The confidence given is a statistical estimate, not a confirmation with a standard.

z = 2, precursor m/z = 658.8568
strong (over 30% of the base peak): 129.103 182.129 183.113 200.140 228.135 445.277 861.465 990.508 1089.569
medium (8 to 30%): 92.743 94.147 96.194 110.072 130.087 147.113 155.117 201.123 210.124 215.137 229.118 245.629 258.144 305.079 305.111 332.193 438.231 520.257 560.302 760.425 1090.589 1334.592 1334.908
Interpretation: QVVETTVDIGQK, 99%
Mods: none; Chemical formula: C56H97N15O21; Mass error: +0.5 ppm; Backbone bonds with an ion: 8 of 11; From protein: TOG domain-containing protein (SMACR_00424, A0A8S8ZUL2); Species: Sordaria macrospora; Measured neutral mass: 1315.699 Da; Residues whose order the peaks leave open: Q1-V2, T6-V7, G10-Q11
Fragment assignments: 129.103 (y(1)-H2O) | 130.087 (y(1)-NH3) | 147.113 (y(1)) | 183.113 (internal TV-H2O) | 200.140 (a(2)) | 201.123 (internal TV) | 210.124 (b(2)-H2O) | 228.135 (b(2)) | 229.118 (internal VE) | 258.144 (y(2)-NH3) | 332.193 (y(3)) | 438.231 (b(4)-H2O) | 445.277 (y(4)) | 560.302 (y(5)) | 760.425 (y(7)) | 861.465 (y(8)) | 990.508 (y(9)) | 1089.569 (y(10))

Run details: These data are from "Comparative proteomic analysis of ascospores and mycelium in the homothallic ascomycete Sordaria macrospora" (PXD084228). The sample under study is from Sordaria macrospora. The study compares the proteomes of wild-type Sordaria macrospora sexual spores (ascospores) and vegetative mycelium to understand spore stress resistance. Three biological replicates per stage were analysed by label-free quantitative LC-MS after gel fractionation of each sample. Sample conditions: genotype: wild type; medium: SWG medium. The proteins underwent trypsin digestion. Fragmentation: HCD; instrument: Q Exactive HF.